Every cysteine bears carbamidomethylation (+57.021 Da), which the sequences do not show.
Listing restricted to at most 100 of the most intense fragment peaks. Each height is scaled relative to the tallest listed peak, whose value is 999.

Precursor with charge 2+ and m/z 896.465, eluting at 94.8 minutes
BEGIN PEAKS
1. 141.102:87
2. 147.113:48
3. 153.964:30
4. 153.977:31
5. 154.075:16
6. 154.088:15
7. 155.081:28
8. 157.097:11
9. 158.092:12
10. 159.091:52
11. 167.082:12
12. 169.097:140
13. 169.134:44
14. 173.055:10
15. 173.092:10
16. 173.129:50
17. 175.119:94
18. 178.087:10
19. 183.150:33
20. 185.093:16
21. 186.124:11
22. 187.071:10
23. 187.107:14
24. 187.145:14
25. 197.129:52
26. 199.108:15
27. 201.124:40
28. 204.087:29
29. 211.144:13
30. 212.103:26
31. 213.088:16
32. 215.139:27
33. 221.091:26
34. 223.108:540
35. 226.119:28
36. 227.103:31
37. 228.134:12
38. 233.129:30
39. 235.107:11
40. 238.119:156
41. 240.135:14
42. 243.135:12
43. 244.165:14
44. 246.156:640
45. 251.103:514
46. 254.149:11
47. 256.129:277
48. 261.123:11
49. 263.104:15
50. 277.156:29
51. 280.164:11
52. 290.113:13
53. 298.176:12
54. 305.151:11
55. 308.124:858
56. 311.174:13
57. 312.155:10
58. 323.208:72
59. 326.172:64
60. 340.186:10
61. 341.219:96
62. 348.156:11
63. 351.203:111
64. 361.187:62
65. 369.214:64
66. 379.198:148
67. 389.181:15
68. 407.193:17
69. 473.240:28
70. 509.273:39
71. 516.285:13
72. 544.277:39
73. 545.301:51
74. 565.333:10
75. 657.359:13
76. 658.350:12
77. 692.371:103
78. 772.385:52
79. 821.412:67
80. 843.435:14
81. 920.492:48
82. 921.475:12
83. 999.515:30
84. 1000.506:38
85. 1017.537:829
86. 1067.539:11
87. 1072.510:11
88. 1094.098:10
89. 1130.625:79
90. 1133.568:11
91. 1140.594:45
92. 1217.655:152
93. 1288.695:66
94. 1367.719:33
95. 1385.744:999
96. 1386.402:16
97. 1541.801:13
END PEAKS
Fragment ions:
| m/z | ion |
|---|---|
| 175.119 | y1+ |
| 246.156 | y2+ |
| 361.187 | y3+ |
| 545.301 | y5+ |
| 692.371 | y6+ |
| 821.412 | y7+ |
| 920.492 | y8+ |
| 1017.537 | y9+ |
| 509.273 | y9++ |
| 1130.625 | y10+ |
| 1217.655 | y11+ |
| 1288.695 | y12+ |
| 1385.744 | y13+ |
| 251.103 | b2+ |
| 308.124 | b3+ |
| 407.193 | b4+ |
| 158.092 | y1-NH3+ |
| 1000.506 | y9-NH3+ |
| 290.113 | b3-H2O+ |
| 389.181 | b4-H2O+ |
| 223.108 | a2+ |
| 379.198 | a4+ |
| 141.102 | internal PA-CO |
| 157.097 | internal GV |
| 169.097 | internal PA |
| 169.134 | internal VP-CO |
| 173.129 | internal SL-CO |
| 183.150 | internal LP-CO |
| 187.071 | internal DA |
| 197.129 | internal VP |
| 201.124 | internal SL |
| 211.144 | internal LP |
| 221.091 | internal YG |
| 238.119 | internal PAS-H2O |
| 254.149 | internal GVP |
| 256.129 | internal PAS |
| 280.164 | internal SLP-H2O |
| 298.176 | internal SLP |
| 326.172 | internal PVE |
| 348.156 | internal EFA |
| 369.214 | internal PASL |
| 473.240 | internal PVEF |
| 544.277 | internal PVEFA |
| 565.333 | internal PASLPV |
| 657.359 | internal PVEFAI |
Potential peptides:
- SYGVPASLPVEFAIDAR (0.99)
Modified residues: none
Molecular formula: C82H126N20O25
Intensity explained: 84%
Backbone bonds with an ion: 14 of 16
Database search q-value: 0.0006
Protein match: Filamin B (FLNB, A0A5F5PVA4)
Position in protein: 1560-1576
Taxon: Equus caballus
Peptide ends: one end was not made by the enzyme

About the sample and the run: Sample origin: Equus caballus. Digestion: trypsin. Fragmented using HCD.